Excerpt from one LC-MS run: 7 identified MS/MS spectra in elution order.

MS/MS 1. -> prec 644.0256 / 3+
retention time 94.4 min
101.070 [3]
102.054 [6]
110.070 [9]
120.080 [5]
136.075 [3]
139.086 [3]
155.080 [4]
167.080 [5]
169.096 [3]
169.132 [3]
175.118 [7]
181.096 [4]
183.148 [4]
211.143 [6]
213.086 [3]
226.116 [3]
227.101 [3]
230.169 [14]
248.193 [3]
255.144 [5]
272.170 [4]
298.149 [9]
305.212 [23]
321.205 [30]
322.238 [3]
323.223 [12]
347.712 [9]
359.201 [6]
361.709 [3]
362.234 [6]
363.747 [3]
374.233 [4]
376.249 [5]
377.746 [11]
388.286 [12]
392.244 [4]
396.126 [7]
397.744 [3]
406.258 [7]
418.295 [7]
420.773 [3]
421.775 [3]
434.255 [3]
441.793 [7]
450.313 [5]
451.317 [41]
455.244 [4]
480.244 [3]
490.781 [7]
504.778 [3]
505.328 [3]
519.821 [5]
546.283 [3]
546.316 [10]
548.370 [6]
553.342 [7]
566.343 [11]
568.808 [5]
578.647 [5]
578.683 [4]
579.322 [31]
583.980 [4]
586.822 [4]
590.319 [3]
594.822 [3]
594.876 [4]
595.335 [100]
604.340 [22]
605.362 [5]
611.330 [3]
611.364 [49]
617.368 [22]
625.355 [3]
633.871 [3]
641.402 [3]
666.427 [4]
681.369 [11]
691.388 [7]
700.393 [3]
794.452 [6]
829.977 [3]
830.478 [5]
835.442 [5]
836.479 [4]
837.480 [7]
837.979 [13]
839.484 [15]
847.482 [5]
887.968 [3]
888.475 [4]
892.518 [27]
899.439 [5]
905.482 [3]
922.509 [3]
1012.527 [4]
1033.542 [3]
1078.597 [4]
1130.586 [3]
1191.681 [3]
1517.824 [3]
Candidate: [+304.2071]-RPT[+79.9663]LGVQLDDK[+304.2071] [98%]
Calculated mass: 1929.0582 Da; Explained intensity: 29%; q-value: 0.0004
Marked peaks: 101.070: imm. Q, 305.212: intact tag, 321.205: b3-H3PO4 2+, 377.746: b4-H3PO4 2+, 406.258: b5-H3PO4 2+, 451.317: y1, 455.244: b5 2+, 504.778: b6 2+, 519.821: b7-H3PO4 2+, 566.343: y2, 568.808: b7 2+, 611.364: parent-H3PO4 3+, 633.871: b9-H3PO4 2+, 641.402: b3-H3PO4, 681.369: y3, 691.388: b10-H3PO4 2+, 794.452: y4, 905.482: y5-NH3, 922.509: y5, 1078.597: y7, 1191.681: y8

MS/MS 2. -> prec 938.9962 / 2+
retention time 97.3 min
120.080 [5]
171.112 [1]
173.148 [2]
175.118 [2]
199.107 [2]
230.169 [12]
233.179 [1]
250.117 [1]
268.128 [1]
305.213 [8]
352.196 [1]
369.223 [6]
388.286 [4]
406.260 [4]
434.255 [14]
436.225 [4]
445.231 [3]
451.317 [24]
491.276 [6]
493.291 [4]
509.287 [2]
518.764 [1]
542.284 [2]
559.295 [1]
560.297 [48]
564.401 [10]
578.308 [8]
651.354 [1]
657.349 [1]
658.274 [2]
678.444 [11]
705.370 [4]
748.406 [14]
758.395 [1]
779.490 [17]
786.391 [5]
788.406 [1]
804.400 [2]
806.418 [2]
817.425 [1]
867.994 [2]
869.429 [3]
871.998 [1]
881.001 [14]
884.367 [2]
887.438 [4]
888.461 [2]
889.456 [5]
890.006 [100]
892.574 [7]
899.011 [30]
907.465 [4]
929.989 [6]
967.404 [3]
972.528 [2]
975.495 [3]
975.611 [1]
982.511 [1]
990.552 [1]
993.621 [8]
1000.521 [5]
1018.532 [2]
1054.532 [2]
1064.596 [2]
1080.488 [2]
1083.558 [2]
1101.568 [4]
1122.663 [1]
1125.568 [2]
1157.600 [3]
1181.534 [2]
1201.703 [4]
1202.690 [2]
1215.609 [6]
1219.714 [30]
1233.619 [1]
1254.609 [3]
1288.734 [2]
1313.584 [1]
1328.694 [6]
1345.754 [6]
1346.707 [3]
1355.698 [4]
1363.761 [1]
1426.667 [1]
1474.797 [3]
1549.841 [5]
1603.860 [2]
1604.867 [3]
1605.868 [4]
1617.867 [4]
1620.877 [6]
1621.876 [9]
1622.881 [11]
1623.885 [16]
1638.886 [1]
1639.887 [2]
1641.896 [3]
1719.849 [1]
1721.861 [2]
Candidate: [+304.2071]-EGS[+79.9663]PETLTNLK[+304.2071] [99%]
Calculated mass: 1875.9840 Da; Explained intensity: 58%; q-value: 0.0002
Marked peaks: 305.213: intact tag, 406.260: a1, 434.255: b1, 451.317: y1, 491.276: b2, 560.297: b3-H3PO4, 564.401: y2, 657.349: b4-H3PO4, 658.274: b3, 678.444: y3, 779.490: y4, 786.391: b5-H3PO4, 884.367: b5, 887.438: b6-H3PO4, 890.006: parent-H3PO4 2+, 892.574: y5, 929.989: parent-H2O 2+, 967.404: b6-H2O, 975.611: y6-H2O, 993.621: y6, 1000.521: b7-H3PO4, 1080.488: b7-H2O, 1101.568: b8-H3PO4, 1122.663: y7, 1181.534: b8-H2O, 1201.703: y8-H2O, 1202.690: y8-NH3, 1215.609: b9-H3PO4, 1219.714: y8, 1288.734: y9-H3PO4, 1313.584: b9, 1328.694: b10-H3PO4, 1345.754: y10-H3PO4, 1426.667: b10

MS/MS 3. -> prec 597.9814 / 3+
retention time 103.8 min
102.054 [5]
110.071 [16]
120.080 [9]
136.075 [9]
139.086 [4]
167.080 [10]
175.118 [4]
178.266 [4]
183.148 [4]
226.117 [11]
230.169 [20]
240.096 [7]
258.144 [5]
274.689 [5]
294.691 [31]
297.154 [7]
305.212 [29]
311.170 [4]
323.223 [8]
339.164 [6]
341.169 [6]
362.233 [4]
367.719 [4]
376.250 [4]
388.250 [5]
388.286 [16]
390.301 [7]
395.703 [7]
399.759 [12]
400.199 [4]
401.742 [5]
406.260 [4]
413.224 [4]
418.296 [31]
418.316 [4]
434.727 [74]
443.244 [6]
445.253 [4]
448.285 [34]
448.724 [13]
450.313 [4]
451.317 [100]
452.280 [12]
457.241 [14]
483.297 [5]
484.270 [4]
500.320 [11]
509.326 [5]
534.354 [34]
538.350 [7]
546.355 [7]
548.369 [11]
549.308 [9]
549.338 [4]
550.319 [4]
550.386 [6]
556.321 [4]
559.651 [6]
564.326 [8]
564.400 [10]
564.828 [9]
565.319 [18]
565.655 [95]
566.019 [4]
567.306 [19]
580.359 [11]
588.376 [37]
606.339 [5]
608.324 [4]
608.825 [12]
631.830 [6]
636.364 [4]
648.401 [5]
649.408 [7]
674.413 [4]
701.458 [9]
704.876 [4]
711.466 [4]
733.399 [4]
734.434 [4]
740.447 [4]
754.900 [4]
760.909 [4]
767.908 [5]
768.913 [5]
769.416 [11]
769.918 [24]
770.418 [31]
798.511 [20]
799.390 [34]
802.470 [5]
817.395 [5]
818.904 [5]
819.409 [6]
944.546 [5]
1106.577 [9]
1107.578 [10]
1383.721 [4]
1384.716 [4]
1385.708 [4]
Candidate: [+304.2071]-FDYS[+79.9663]PPLHK[+304.2071] [99%]
Calculated mass: 1790.9254 Da; Explained intensity: 37%
Marked peaks: 110.071: imm. H, 120.080: imm. F, 136.075: imm. Y, 294.691: y2 2+, 305.212: intact tag, 399.759: y4 2+, 445.253: internal-PPLH, 448.285: y5 2+, 451.317: y1, 452.280: b1, 564.326: y7-H3PO4 2+, 564.828: y7-H3PO4 2+ M+1, 565.319: parent-H3PO4 3+, 567.306: b2, 588.376: y2, 701.458: y3, 798.511: y4, 799.390: b4-H3PO4, 1106.577: b7-H3PO4, 1107.578: b7-H3PO4 M+1

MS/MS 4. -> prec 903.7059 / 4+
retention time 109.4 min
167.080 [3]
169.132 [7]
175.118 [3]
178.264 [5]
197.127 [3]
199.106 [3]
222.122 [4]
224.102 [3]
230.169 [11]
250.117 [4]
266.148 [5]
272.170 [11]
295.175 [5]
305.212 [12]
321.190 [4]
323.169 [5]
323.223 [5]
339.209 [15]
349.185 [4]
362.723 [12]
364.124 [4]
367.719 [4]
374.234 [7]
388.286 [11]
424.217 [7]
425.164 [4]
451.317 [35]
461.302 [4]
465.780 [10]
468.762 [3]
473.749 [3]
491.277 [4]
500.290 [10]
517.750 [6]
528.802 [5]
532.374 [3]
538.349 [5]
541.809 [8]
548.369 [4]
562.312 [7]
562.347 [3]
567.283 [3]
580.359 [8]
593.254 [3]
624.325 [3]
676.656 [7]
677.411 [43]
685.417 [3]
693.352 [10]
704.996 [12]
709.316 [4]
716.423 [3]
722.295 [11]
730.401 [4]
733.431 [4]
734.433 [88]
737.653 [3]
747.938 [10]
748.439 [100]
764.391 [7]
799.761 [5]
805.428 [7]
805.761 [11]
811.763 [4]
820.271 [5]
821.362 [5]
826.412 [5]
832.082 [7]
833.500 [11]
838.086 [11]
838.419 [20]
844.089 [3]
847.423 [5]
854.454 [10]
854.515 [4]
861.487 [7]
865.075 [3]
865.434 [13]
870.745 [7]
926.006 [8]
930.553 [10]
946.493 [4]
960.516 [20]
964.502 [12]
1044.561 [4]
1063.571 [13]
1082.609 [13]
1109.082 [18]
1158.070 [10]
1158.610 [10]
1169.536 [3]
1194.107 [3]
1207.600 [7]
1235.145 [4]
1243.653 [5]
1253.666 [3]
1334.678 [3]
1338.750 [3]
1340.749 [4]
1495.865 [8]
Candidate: [+304.2071]-GEAMATVVK[+304.2071]PEES[+79.9663]PAEVTS[+79.9663]PVGPEK[+304.2071] [98%]
Calculated mass: 3610.8064 Da; Explained intensity: 59%
Marked peaks: 169.132: internal-PV-CO, 197.127: internal-PV, 305.212: intact tag, 339.209: y3 2+, 364.124: internal-S[+79.9663]PV, 367.719: y4 2+, 451.317: y1, 465.780: y6 2+, 491.277: b2, 500.290: y7-H3PO4 2+, 532.374: internal-VK[+304.2071], 562.312: b3, 562.347: y2-H2O, 580.359: y2, 677.411: y3, 693.352: b4, 716.423: y4-H2O, 734.433: y4, 748.439: b9 2+, 764.391: b5, 833.500: y5, 847.423: b6-H2O, 861.487: b11 2+, 865.434: b6, 926.006: b12 2+, 930.553: y6, 946.493: b7-H2O, 960.516: b13-H3PO4 2+, 964.502: b7, 1044.561: b15-H3PO4 2+, 1063.571: b8, 1109.082: b16-H3PO4 2+, 1158.070: b16 2+, 1158.610: b17-H3PO4 2+, 1207.600: b17 2+, 1495.865: b9

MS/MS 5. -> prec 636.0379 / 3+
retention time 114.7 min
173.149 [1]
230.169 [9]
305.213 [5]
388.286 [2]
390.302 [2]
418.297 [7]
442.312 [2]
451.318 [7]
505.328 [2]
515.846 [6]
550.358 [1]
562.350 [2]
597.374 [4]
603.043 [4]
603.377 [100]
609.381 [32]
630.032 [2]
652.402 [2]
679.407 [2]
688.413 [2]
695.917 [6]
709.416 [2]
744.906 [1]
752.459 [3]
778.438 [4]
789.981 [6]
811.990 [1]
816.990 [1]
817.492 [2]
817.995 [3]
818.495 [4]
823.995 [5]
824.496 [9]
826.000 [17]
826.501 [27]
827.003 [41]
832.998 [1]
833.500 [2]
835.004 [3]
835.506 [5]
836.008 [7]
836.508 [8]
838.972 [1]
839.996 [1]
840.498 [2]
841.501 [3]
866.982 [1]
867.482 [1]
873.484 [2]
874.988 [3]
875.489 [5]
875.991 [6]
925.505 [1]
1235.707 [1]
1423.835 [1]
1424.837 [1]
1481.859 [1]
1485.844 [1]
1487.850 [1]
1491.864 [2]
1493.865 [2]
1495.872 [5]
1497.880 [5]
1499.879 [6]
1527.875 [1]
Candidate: [+304.2071]-LSGFS[+79.9663]FK[+304.2071]K[+304.2071] [98%]
Calculated mass: 1905.0947 Da; Explained intensity: 38%; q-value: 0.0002
Marked peaks: 305.213: intact tag, 390.302: a1, 418.297: b1, 442.312: y2 2+, 451.318: y1, 505.328: b2, 515.846: y3 2+, 550.358: y4-H3PO4 2+, 562.350: b3, 603.377: parent-H3PO4 3+, 630.032: parent-H2O 3+, 652.402: y6-H3PO4 2+, 679.407: b7-H3PO4 2+, 695.917: y7-H3PO4 2+, 709.416: b4, 744.906: y7 2+, 778.438: b5-H3PO4, 925.505: b6-H3PO4

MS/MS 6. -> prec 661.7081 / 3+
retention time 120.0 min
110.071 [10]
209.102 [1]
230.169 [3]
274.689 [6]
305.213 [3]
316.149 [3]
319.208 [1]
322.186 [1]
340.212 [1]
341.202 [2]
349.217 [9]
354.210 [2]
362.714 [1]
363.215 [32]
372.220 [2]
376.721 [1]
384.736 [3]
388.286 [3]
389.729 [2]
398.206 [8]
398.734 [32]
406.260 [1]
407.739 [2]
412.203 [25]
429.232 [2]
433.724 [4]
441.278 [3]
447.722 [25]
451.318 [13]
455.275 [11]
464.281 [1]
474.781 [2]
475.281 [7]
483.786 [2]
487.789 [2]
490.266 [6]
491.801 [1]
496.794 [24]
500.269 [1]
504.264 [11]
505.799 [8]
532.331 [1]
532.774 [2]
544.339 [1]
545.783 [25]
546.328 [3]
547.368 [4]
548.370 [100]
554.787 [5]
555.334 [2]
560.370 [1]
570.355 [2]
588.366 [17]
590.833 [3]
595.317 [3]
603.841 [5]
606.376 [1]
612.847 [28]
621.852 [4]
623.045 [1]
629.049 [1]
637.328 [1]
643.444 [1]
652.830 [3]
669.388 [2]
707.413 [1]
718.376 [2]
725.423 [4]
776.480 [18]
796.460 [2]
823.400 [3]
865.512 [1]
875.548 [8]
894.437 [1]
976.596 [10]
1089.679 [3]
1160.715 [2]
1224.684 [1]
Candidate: [+304.2071]-TS[+79.9663]LHALTVDLPK[+304.2071] [95%]
Calculated mass: 1982.1099 Da; Explained intensity: 78%; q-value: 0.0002
Marked peaks: 110.071: imm. H, 209.102: internal-HA, 274.689: y2 2+, 305.213: intact tag, 316.149: internal-TVD, 322.186: internal-LHA, 363.215: b4-H3PO4 2+, 398.734: b5-H3PO4 2+, 406.260: b1, 412.203: b4 2+, 429.232: internal-LTVD, 447.722: b5 2+, 451.318: y1, 455.275: b6-H3PO4 2+, 475.281: b2-H3PO4, 504.264: b6 2+, 505.799: b7-H3PO4 2+, 545.783: b7-H2O 2+, 548.370: y2, 554.787: b7 2+, 555.334: b8-H3PO4 2+, 588.366: b3-H3PO4, 595.317: b8-H2O 2+, 612.847: b9-H3PO4 2+, 629.049: parent-H3PO4 3+, 643.444: y3-H2O, 652.830: b9-H2O 2+, 669.388: b10-H3PO4 2+, 718.376: b10 2+, 725.423: b4-H3PO4, 776.480: y4, 796.460: b5-H3PO4, 823.400: b4, 875.548: y5, 894.437: b5, 976.596: y6, 1089.679: y7, 1160.715: y8, 1224.684: b9-H3PO4

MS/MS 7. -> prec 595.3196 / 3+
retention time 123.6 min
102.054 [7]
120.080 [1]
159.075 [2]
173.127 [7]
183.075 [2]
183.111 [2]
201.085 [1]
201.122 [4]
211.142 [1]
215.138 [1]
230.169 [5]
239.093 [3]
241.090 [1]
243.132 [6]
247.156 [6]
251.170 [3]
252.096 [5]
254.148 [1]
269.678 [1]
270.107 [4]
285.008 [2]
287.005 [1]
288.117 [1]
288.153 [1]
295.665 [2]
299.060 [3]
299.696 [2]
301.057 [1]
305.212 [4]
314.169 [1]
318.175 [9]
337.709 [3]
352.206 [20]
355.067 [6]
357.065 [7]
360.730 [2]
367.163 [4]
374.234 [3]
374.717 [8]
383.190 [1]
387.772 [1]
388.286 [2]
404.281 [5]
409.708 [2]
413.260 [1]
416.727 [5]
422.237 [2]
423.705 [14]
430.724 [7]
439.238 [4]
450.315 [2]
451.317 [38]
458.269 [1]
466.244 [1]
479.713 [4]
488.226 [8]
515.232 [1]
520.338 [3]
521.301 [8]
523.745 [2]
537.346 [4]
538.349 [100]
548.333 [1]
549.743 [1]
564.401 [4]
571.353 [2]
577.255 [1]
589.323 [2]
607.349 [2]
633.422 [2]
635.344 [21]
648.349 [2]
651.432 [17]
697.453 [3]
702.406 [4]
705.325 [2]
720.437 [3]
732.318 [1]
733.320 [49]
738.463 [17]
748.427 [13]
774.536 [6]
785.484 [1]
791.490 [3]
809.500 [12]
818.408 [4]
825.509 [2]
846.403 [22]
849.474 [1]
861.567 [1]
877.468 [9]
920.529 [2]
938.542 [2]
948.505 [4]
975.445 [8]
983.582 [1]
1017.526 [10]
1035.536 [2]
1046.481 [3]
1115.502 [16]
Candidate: [+304.2071]-S[+79.9663]FNLEASLSK[+304.2071] [99%]
Calculated mass: 1782.9414 Da; Explained intensity: 65%; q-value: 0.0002
Marked peaks: 102.054: imm. E, 120.080: imm. F, 159.075: internal-AS, 173.127: internal-SL-CO, 183.075: internal-EA-H2O, 183.111: internal-SL-H2O, 201.085: internal-EA, 201.122: internal-SL, 215.138: internal-LE-CO, 243.132: internal-LE, 269.678: y2 2+, 270.107: internal-EAS-H2O, 288.117: internal-EAS, 288.153: internal-SLS, 305.212: intact tag, 314.169: internal-LEA, 360.730: y4-H2O 2+, 451.317: y1, 520.338: y2-H2O, 521.301: b2-H3PO4, 538.349: y2, 633.422: y3-H2O, 635.344: b3-H3PO4, 651.432: y3, 705.325: a3, 733.320: b3, 738.463: y4, 748.427: b4-H3PO4, 791.490: y5-H2O, 809.500: y5, 818.408: a4, 846.403: b4, 877.468: b5-H3PO4, 920.529: y6-H2O, 938.542: y6, 948.505: b6-H3PO4, 975.445: b5, 1035.536: b7-H3PO4, 1046.481: b6, 1115.502: b7-H2O

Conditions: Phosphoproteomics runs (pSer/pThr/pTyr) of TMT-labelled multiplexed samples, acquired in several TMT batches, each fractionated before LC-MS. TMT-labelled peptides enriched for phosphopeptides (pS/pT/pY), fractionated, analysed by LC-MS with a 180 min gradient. Experimental condition: fraction: 5. The proteins had been digested by trypsin. Fragmented by HCD.